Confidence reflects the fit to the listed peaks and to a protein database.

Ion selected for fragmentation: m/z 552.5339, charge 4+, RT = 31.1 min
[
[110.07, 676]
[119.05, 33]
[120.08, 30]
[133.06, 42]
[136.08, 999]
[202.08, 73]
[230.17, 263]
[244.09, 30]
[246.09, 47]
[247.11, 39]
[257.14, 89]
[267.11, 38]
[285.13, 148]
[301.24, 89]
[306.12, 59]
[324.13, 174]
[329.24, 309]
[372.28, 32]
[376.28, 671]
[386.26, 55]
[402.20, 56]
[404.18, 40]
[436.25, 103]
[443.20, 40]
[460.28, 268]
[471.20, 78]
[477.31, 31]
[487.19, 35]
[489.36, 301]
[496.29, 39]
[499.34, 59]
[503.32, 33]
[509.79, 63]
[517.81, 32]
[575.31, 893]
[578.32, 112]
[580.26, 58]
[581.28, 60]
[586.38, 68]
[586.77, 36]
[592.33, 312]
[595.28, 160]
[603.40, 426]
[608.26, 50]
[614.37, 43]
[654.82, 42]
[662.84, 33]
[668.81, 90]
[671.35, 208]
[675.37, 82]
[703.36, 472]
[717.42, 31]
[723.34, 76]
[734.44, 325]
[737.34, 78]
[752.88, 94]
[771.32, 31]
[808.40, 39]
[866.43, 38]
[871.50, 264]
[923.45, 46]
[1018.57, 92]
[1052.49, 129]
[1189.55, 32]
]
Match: (tmt)-VMDQYGEHFHMNIK(tmt)
How sure: firm
Error: -0.2 ppm; Explained intensity: 87%; Backbone bonds with an ion: 13 of 13; Protein: GMP synthase [glutamine-hydrolyzing] (guaA, A0A1Z3VYQ0); Residues: 258-271; Neutral mass: 2206.106 Da; Order not fixed by the main ion series: none
Assigned peaks:
[
[110.07, 676] = immonium H
[119.05, 33] = unknown
[120.08, 30] = immonium F
[133.06, 42] = unknown
[136.08, 999] = immonium Y
[202.08, 73] = unknown
[230.17, 263] = whole tag
[244.09, 30] = internal DQ
[246.09, 47] = internal MN
[247.11, 39] = unknown
[257.14, 89] = internal HF-CO
[267.11, 38] = internal EH
[285.13, 148] = internal HF
[301.24, 89] = a1
[306.12, 59] = internal GEH-H2O
[324.13, 174] = internal GEH
[329.24, 309] = b1
[372.28, 32] = unknown
[376.28, 671] = y1
[386.26, 55] = unknown
[402.20, 56] = unknown
[404.18, 40] = unknown
[436.25, 103] = y5++
[443.20, 40] = unknown
[460.28, 268] = b2
[471.20, 78] = internal GEHF
[477.31, 31] = unknown
[487.19, 35] = internal YGEH
[489.36, 301] = y2
[496.29, 39] = unknown
[499.34, 59] = unknown
[503.32, 33] = unknown
[509.79, 63] = y6++
[517.81, 32] = unknown
[575.31, 893] = b3
[578.32, 112] = y7++
[580.26, 58] = unknown
[581.28, 60] = unknown
[586.38, 68] = y3-NH3
[586.77, 36] = b8-NH3++
[592.33, 312] = unknown
[595.28, 160] = b8++
[603.40, 426] = y3
[608.26, 50] = unknown
[614.37, 43] = unknown
[654.82, 42] = unknown
[662.84, 33] = y9-NH3++
[668.81, 90] = b9++
[671.35, 208] = y9++
[675.37, 82] = a4
[703.36, 472] = b4
[717.42, 31] = y4-NH3
[723.34, 76] = unknown
[734.44, 325] = y4
[737.34, 78] = b10++
[752.88, 94] = y10++
[771.32, 31] = unknown
[808.40, 39] = y11-NH3++
[866.43, 38] = b5
[871.50, 264] = y5
[923.45, 46] = b6
[1018.57, 92] = y6
[1052.49, 129] = b7
[1189.55, 32] = b8
]

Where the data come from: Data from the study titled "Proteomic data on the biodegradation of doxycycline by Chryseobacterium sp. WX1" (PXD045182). Material from Chryseobacterium sp. P567 was analysed. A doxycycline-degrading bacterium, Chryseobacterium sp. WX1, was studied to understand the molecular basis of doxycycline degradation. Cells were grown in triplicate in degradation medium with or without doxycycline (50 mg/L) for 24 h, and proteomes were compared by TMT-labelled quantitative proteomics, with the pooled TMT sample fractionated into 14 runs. Conditions of this sample: strain: WX1; material: cells; time: 24 h; medium: doxycycline degradation medium. The proteins were cleaved with trypsin. Spectra from Orbitrap Exploris 480, fragmentation method HCD.